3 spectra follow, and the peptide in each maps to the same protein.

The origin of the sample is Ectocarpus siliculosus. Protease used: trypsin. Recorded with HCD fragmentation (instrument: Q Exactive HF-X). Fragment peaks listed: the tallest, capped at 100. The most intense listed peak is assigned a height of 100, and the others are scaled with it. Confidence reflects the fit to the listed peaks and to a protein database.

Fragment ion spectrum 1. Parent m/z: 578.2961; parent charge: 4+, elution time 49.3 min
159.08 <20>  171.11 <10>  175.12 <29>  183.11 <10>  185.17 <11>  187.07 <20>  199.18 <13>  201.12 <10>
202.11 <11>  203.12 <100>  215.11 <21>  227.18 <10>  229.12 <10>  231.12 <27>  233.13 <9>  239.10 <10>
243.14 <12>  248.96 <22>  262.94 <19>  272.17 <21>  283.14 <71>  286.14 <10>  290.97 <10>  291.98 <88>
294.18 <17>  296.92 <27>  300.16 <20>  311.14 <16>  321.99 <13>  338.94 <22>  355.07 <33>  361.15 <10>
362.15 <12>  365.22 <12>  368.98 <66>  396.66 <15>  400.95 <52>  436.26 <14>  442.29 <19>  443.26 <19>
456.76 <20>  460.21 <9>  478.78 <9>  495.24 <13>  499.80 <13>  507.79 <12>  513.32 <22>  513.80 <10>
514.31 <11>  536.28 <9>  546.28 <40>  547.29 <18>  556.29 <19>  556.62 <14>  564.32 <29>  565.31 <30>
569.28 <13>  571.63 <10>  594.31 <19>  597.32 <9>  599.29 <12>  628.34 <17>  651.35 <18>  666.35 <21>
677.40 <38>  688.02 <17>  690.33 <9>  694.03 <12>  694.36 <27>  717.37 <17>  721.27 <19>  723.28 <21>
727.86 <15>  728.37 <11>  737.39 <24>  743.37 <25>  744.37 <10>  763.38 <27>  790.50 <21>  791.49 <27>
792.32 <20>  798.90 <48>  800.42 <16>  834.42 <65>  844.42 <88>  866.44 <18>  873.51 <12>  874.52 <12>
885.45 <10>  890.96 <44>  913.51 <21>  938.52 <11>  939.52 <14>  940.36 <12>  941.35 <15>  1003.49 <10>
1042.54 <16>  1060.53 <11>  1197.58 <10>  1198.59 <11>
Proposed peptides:
- MVEGILAAAKEHGHEATGGYIR (confidence 99%)
Annotated peaks: 203.12 is a2, 834.42 is y16^2+, 798.90 is y15^2+, 890.96 is y17^2+, 565.31 is y5, 175.12 is y1, 694.36 is y20^3+ iso1, 763.38 is y14^2+, 231.12 is b2, 737.39 is y7, 666.35 is y6, 300.16 is int(EGI), 594.31 is y17^3+, 866.44 is y8, 727.86 is y13^2+, 556.62 is y16^3+, 599.29 is y11^2+, 694.03 is y20^3+, 1060.53 is y10, 1198.59 is y11 iso1, 1003.49 is y9, 286.14 is int(VEG), 1197.58 is y11
Further peaks fit a co-eluting peptide: KSEDM[Oxidation]NAM[Oxidation]IIQAAFK [z=3] - 294.18 is y2, 365.22 is y3, 436.26 is y4, 460.21 is b4, 564.32 is y5, 677.40 is y6, 792.32 is b7

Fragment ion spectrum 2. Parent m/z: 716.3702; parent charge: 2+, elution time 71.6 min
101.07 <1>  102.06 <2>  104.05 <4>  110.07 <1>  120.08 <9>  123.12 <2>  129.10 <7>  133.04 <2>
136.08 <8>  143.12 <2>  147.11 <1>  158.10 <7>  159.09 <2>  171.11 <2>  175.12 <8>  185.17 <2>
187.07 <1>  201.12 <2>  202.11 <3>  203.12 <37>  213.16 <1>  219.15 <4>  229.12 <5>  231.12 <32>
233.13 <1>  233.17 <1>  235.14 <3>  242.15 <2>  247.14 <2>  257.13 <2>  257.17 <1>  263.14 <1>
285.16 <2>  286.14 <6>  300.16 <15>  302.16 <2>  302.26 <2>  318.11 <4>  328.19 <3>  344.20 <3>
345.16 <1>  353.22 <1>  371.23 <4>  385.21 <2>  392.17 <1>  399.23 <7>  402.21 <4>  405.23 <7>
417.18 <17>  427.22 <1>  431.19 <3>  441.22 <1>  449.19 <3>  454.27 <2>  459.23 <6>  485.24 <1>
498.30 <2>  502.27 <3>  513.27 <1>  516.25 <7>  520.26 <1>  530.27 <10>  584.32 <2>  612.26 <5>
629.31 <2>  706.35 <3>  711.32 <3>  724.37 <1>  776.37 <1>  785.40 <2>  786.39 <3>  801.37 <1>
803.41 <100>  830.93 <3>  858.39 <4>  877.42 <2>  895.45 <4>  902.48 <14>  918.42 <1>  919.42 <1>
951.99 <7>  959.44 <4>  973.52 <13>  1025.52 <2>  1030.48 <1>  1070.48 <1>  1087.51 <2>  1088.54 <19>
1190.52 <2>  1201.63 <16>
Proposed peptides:
- MVIDAVPSVDMVR (confidence 99%)
Annotated peaks: 803.41 is y7, 203.12 is a2, 231.12 is b2, 1088.54 is y10, 1201.63 is y11, 300.16 is int(IDA), 902.48 is y8, 973.52 is y9, 530.27 is b5, 175.12 is y1, 405.23 is y3, 399.23 is int(VIDA), 459.23 is b4, 286.14 is int(DAV), 229.12 is int(ID), 402.21 is y7^2+, 104.05 is imm(M), 344.20 is b3, 502.27 is a5, 786.39 is y7-NH3, 328.19 is int(VID), 706.35 is y6, 201.12 is int(ID-CO), 785.40 is y7-H2O, 171.11 is int(AV), 185.17 is int(VI-CO), 143.12 is int(AV-CO), 213.16 is int(VI), 520.26 is y4, 441.22 is b4-H2O, 187.07 is int(DA)

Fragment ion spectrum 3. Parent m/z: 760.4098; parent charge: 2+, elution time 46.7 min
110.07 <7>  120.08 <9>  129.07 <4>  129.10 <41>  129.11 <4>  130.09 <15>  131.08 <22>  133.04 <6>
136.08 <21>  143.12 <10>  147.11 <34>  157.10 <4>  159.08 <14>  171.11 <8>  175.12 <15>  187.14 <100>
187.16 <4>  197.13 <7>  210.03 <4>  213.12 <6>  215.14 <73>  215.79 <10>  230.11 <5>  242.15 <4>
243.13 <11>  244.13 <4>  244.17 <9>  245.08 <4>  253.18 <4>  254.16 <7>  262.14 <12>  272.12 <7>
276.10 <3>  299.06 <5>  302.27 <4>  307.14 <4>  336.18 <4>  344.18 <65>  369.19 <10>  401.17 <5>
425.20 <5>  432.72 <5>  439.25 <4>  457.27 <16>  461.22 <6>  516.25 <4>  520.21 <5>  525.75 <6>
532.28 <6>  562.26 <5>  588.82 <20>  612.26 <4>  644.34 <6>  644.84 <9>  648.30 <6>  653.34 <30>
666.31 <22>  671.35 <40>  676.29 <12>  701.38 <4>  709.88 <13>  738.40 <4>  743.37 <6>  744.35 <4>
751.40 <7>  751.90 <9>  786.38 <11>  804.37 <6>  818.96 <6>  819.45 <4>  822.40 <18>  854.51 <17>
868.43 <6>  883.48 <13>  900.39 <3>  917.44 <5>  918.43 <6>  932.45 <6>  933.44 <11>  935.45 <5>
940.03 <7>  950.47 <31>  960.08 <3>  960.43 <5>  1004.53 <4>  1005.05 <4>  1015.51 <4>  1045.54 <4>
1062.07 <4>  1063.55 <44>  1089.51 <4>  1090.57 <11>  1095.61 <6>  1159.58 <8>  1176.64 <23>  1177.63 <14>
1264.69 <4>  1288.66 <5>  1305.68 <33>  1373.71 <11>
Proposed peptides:
- TLEILQRPGSYDK (confidence 99%)
Annotated peaks: 187.14 is a2, 215.14 is b2, 344.18 is b3, 1063.55 is y9, 129.10 is y1-H2O, 147.11 is y1, 1305.68 is y11, 950.47 is y8, 653.34 is y11^2+, 1176.64 is y10, 666.31 is y6, 136.08 is imm(Y), 588.82 is y10^2+, 822.40 is y7, 854.51 is b7, 457.27 is b4, 130.09 is y1-NH3, 709.88 is y12^2+, 262.14 is y2, 243.13 is int(LE), 1373.71 is b12, 933.44 is y8-NH3, 751.90 is parent-NH3^2+, 644.84 is y11-H2O^2+ iso1, 751.40 is parent-H2O^2+, 254.16 is int(RP), 197.13 is b2-H2O, 1095.61 is b10, 932.45 is y8-H2O, 648.30 is y6-H2O, 532.28 is y9^2+, 644.34 is y11-H2O^2+, 425.20 is y3, 1288.66 is y11-NH3, 520.21 is int(PGSYD), 244.13 is y2-H2O, 1045.54 is y9-H2O, 242.15 is int(LQ), 439.25 is b4-H2O, 129.11 is imm(R)

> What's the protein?
glutamate-1-semialdehyde 2,1-aminomutase (GSA, D7G5Q0).

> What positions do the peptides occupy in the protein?
MVIDAVPSVDMVR (157-169), TLEILQRPGSYDK (368-380), MVEGILAAAKEHGHEATGGYIR (388-409).

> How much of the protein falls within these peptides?
Covered: 48 of 482 residues = 10%.